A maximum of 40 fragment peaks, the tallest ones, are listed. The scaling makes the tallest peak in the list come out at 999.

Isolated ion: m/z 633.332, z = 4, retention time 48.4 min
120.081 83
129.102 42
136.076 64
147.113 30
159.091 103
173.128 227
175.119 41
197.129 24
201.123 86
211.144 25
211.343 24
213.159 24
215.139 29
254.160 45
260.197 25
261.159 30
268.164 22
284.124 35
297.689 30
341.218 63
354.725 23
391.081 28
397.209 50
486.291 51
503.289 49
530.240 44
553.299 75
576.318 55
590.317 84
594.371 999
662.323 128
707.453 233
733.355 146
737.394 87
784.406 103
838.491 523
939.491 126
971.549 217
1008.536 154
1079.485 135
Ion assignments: y1 at 147.113, y3 at 341.218, y5 at 594.371, y5++ at 297.689, y6 at 707.453, y7 at 838.491, b2 at 201.123, b9 at 971.549, y1-H2O at 129.102, a2 at 173.128, internal-TI-H2O at 197.129, internal-IP at 211.144, internal-TI at 215.139, internal-PR at 254.160, Imm-Y at 136.076, Imm-W at 159.091
Best candidate: SIEATIIDKAYDEGWMIPRPPK (90%)
Modifications: none; Calculated monoisotopic mass: 2529.2937 Da; Backbone bonds with an ion: 7 of 21

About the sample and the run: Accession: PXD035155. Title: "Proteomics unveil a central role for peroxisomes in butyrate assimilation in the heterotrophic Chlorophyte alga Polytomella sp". Biological source: Polytomella sp. SAG 198.80. Experimental condition: strain: SAG 198.80; material: cells; medium: HBP medium with butyrate (1 gC/L); time: exponential growth phase. Enzyme: trypsin. These spectra were measured on Q Exactive HF.